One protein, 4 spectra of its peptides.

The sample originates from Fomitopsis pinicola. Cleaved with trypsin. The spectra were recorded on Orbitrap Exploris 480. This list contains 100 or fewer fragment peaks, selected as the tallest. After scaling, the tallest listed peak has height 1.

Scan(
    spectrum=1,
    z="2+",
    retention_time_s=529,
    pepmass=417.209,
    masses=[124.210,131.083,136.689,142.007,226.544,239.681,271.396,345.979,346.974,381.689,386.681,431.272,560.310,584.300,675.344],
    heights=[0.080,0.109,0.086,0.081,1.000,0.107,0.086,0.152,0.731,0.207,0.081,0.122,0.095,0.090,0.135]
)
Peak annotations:
m/z 431.272: y3 +QRK
m/z 560.310: y4 +E
m/z 675.344: y5 +D
m/z 381.689: y6++ +S
m/z 131.083: a2
First choice: ASDEQRK 99%

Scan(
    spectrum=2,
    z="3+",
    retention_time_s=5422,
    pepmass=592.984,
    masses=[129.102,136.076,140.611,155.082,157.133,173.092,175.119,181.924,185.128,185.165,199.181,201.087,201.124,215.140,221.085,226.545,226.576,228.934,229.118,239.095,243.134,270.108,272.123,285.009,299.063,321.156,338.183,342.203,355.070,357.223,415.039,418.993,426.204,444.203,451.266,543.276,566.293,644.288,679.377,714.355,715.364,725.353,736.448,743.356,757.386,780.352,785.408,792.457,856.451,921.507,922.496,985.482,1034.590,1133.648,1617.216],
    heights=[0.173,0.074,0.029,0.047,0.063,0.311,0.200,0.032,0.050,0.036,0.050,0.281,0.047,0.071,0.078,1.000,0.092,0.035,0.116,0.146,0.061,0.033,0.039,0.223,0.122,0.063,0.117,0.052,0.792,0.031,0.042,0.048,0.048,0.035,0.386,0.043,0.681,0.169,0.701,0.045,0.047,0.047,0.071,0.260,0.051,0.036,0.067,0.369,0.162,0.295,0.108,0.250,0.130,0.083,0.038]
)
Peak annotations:
m/z 175.119: y1 +R
m/z 338.183: y2 +Y
m/z 451.266: y3 +L
m/z 566.293: y4 +D
m/z 679.377: y5 +L
m/z 792.457: y6 +I
m/z 921.507: y7 +E
m/z 1034.590: y8 +L
m/z 1133.648: y9 +V
m/z 201.087: b2 +AE
m/z 272.123: b3 +A
m/z 644.288: b6 +DKE
m/z 743.356: b7 +V
m/z 856.451: b8 +L
m/z 985.482: b9 +E
m/z 321.156: y2-NH3
m/z 725.353: b7-H2O
m/z 173.092: a2
m/z 715.364: a7
m/z 201.124: internal EV-CO
m/z 215.140: internal LE-CO
m/z 229.118: internal EV
m/z 243.134: internal LE
m/z 342.203: internal EVL
m/z 136.076: imm Y
First choice: AEADKEVLEILDLYR 99%

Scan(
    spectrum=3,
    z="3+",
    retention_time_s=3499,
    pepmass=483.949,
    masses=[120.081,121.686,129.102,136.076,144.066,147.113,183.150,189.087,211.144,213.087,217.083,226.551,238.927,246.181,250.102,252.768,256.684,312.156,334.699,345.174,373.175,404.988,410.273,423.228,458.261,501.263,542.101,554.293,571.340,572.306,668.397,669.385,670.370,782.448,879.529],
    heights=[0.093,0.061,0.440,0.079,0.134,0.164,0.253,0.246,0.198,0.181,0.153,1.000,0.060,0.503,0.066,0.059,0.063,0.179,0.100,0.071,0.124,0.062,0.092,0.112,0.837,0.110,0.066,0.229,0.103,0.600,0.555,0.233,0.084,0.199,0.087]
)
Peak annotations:
m/z 147.113: y1 +K
m/z 246.181: y2 +V
m/z 458.261: y4 +PD
m/z 571.340: y5 +L
m/z 668.397: y6 +P
m/z 334.699: y6++
m/z 217.083: b2 +DT
m/z 373.175: b4 +GV
m/z 501.263: b5 +K
m/z 572.306: b6 +A
m/z 782.448: b8 +PL
m/z 129.102: y1-H2O
m/z 554.293: b6-H2O
m/z 189.087: a2
m/z 183.150: internal PL-CO
m/z 211.144: internal PL
m/z 213.087: internal PD
m/z 312.156: internal PDV
m/z 410.273: internal KAPL
m/z 423.228: internal PLPD
First choice: DTGVKAPLPLPDVK 99%

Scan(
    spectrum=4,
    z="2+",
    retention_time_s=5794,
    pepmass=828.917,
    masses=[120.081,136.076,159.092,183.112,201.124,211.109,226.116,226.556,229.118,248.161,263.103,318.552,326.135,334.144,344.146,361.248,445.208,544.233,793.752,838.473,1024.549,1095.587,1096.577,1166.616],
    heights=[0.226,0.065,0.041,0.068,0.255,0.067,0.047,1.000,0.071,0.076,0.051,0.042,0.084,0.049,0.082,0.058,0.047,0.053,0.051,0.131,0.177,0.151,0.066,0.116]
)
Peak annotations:
m/z 248.161: y2 +TK
m/z 361.248: y3 +L
m/z 838.473: y7
m/z 1024.549: y8 +W
m/z 1095.587: y9 +A
m/z 1166.616: y10 +A
m/z 229.118: b2 +EV
m/z 344.146: b3 +D
m/z 211.109: b2-H2O
m/z 326.135: b3-H2O
m/z 201.124: a2
m/z 263.103: internal DF
m/z 120.081: imm F
m/z 136.076: imm Y
m/z 159.092: imm W
First choice: EVDFAAWYTNVLTK 99%

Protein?
proline--tRNA ligase (FOMPIDRAFT_1128514, S8DXT1, Fomitopsis schrenkii).

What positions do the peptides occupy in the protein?
EVDFAAWYTNVLTK (219-232), AEADKEVLEILDLYR (378-392), ASDEQRK (515-521), DTGVKAPLPLPDVK (585-598).

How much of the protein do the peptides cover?
50 of the 716 residues, or 7%.